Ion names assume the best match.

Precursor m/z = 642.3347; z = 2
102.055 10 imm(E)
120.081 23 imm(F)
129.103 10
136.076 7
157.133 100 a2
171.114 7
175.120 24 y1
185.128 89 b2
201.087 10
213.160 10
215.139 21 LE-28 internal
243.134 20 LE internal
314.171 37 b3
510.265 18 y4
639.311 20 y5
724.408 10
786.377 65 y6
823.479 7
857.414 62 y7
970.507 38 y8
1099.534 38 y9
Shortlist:
1) ALELAFETFSR - confident
Elemental formula: C59H90N14O18 | Theoretical neutral mass: 1282.6558 Da | Precursor error: -0.7 ppm | Matched intensity: 90% | Backbone bonds with an ion: 7 of 10 | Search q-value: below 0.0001

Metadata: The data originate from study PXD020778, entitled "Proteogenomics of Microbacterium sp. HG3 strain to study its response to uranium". Biological source: Microbacterium sp. Experimental condition: strain: HG3. The enzyme used for digestion was trypsin. The instrument used was Q Exactive HF.